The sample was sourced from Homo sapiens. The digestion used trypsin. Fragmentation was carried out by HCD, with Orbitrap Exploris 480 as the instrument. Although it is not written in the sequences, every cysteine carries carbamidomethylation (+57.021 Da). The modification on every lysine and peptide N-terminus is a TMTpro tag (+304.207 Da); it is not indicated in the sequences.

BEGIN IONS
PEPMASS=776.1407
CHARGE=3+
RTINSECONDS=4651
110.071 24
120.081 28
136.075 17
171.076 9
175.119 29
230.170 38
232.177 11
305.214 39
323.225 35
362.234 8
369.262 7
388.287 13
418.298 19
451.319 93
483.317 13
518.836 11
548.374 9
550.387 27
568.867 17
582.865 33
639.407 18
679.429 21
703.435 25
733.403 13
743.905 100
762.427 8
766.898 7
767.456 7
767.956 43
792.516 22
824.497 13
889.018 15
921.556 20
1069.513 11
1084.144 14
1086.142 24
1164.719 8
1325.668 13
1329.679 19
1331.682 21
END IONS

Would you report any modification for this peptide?
Yes, this peptide has deamidation on Q10.

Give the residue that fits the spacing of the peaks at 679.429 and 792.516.
Subtraction gives 113.087, which matches the residue mass of leucine or isoleucine (L/I) (113.084).

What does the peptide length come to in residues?
The peptide is 12 residues long.

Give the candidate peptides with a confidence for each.
KVEAQLQELQ[Deamidated]VK (prob. 0.99)

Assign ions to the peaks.
451.32 is y1, 550.39 is y2, 679.43 is y3, 792.52 is y4, 921.56 is y5, 369.26 is b1^2+, 483.32 is b3^2+, 518.84 is b4^2+, 1164.72 is b5, 582.87 is b5^2+, 639.41 is b6^2+, 703.44 is b7^2+, 767.96 is b8^2+, 824.50 is b9^2+, 889.02 is b10^2+, 305.21 is whole tag